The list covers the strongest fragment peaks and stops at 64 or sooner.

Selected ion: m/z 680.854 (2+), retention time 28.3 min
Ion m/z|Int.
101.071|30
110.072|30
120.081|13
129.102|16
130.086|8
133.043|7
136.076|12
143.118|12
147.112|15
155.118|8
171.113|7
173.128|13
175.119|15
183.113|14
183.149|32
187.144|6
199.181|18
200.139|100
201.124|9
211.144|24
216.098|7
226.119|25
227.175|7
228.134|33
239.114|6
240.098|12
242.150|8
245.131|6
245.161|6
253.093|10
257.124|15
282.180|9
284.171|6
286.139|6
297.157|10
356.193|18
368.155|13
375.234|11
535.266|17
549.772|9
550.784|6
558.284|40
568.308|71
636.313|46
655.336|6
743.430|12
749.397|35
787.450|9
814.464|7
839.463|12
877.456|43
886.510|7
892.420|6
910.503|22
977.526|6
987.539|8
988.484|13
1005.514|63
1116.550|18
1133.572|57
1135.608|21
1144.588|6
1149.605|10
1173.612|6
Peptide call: NIQQQLTC[Carbamidomethyl]SLR
Probability correct: 0.99
Other possibilities: none in contention
Calculated monoisotopic mass: 1359.6929 Da | Explained intensity: 53% | Protein match: Cytospin-B (SPECC1, Q5M775) | Organism: Homo sapiens
Annotated peaks:
m/z 175.119: y1
m/z 375.234: y3
m/z 535.266: y4
m/z 636.313: y5
m/z 749.397: y6
m/z 877.456: y7
m/z 1005.514: y8
m/z 1133.572: y9
m/z 228.134: b2
m/z 356.193: b3
m/z 988.484: y8-NH3
m/z 1116.550: y9-NH3
m/z 558.284: y9-H2O++
m/z 200.139: a2
m/z 173.128: int SL-CO
m/z 183.113: int SL-H2O
m/z 201.124: int SL
m/z 242.150: int IQ
m/z 257.124: int QQ
m/z 101.071: immonium Q
m/z 133.043: immonium C(cam)

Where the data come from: The material is from Homo sapiens. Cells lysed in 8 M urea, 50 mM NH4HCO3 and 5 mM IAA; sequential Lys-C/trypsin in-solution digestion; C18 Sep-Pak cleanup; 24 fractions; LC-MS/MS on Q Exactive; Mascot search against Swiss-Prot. The sample: run type: fraction series; strain: Hep3B; material: cells; health: hepatocellular carcinoma; method: Q Exactive, data-dependent LC-MS/MS; fraction: fraction 8. The peptide ions were fragmented by HCD.